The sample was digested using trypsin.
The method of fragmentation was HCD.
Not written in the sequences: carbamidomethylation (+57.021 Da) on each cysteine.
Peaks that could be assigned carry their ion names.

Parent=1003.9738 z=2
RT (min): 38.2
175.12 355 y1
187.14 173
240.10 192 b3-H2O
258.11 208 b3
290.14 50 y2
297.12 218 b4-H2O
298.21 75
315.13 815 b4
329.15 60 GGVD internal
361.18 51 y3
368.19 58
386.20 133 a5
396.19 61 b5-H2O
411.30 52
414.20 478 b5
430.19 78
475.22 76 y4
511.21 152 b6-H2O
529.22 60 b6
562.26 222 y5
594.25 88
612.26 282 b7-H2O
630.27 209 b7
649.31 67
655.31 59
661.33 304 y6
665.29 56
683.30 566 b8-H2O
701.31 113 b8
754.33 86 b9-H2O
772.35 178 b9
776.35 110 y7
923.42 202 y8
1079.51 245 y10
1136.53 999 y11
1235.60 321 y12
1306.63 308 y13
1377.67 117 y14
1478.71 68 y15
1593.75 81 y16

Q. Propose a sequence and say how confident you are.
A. [Acetyl]-GTGGVDTAAVGGVFDVSNADR
Match confidence: 0.99
Next best: none

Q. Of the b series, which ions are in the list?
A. b3, b4, b5, b6, b7, b8 and b9.

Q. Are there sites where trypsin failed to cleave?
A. There are none.

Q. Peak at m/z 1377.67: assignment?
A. m/z 1377.67 is identified as y14, representing the last 14 residues (AAVGGVFDVSNADR), charge 1+.